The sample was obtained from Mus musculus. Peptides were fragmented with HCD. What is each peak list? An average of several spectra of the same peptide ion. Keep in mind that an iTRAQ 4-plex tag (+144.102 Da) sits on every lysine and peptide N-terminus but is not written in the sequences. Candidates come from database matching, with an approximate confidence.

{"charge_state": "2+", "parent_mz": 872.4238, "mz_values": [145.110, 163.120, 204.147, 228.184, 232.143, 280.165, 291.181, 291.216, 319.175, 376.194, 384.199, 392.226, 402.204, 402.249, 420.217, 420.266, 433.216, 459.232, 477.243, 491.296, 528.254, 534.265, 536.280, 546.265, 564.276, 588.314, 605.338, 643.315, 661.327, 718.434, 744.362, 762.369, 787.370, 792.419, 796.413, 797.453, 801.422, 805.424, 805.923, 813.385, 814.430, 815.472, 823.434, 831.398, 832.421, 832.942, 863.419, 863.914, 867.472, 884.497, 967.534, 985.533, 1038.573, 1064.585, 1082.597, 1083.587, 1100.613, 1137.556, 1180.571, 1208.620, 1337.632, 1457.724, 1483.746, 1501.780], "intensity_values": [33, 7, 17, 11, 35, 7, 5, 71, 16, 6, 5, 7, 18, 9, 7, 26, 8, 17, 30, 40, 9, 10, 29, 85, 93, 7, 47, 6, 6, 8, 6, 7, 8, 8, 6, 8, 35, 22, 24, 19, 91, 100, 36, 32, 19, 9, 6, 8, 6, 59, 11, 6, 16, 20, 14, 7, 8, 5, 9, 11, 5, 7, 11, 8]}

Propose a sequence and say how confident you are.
{"SSTGSPTS[Phospho]PINAEK": "99%"}

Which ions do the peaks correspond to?
291.22 [y1+]; 420.27 [y2+]; 491.30 [y3+]; 605.34 [y4+]; 718.43 [y5+]; 815.47 [y6+]; 1180.57 [y9+]; 232.14 [b1+]; 319.18 [b2+]; 420.22 [b3+]; 477.24 [b4+]; 564.28 [b5+]; 661.33 [b6+]; 762.37 [b7+]; 402.25 [y2-H2O+]; 588.31 [y4-NH3+]; 797.45 [y6-H2O+]; 884.50 [y7-H3PO4+]; 985.53 [y8-H3PO4+]; 1082.60 [y9-H3PO4+]; 402.20 [b3-H2O+]; 459.23 [b4-H2O+]; 546.27 [b5-H2O+]; 643.32 [b6-H2O+]; 744.36 [b7-H2O+]; 831.40 [b8-H3PO4+]; 204.15 [a1+]; 291.18 [a2+]; 392.23 [a3+]; 536.28 [a5+]; 823.43 [prec-H3PO4++]; 863.42 [prec-H2O++]; 863.91 [prec-NH3++]; 145.11 [whole tag]; 1083.59 [y9-H3PO4+ isotope]

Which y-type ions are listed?
y1, y2, y3, y4, y5, y6 and y9.

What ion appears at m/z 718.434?
Ion y5+ is the peak at m/z 718.434: the last 5 residues (INAEK), charge 1+.